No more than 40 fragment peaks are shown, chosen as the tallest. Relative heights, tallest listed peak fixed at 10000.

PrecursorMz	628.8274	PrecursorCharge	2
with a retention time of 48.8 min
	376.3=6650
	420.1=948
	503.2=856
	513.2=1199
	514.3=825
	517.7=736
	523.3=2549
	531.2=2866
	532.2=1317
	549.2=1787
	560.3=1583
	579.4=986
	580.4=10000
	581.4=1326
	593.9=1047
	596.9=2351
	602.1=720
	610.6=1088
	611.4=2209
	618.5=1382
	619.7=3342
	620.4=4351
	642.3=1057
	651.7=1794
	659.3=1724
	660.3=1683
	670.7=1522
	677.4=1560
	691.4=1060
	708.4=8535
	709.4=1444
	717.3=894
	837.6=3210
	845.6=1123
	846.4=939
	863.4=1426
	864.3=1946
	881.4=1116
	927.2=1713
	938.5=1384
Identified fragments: [(376.3, "y1"), (523.3, "y2"), (580.4, "y3"), (708.4, "y4"), (837.6, "y5"), (938.5, "y6"), (549.2, "b5"), (677.4, "b6"), (881.4, "b8"), (691.4, "y4-NH3"), (517.7, "y7-H2O^2"), (531.2, "b5-H2O"), (659.3, "b6-H2O"), (717.3, "b7-NH3"), (863.4, "b8-H2O"), (864.3, "b8-NH3"), (619.7, "precursor-H2O^2"), (581.4, "y3+i"), (709.4, "y4+i")]
Call: FGNTEQGFK(tmt)
Certainty: 0.99
Precursor mass error: +0.2 ppm
Share of listed intensity explained: 64%
Backbone bonds with an ion: 6 of 8
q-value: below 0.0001
Protein match: E3 SUMO-protein ligase RanBP2 (RANBP2, P49792)
Location: 1852-1860
Species: Homo sapiens
Measured neutral mass: 1255.640 Da

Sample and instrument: Source species: Homo sapiens. Experimental condition: strain: SH-SY5Y; material: cell lysate; extract: streptavidin enrichment of probe-labelled proteins. Proteolysis: trypsin. Tandem mass spectra were obtained on Orbitrap Fusion Lumos by means of CID fragmentation. Fragment tolerance: 0.5 m/z.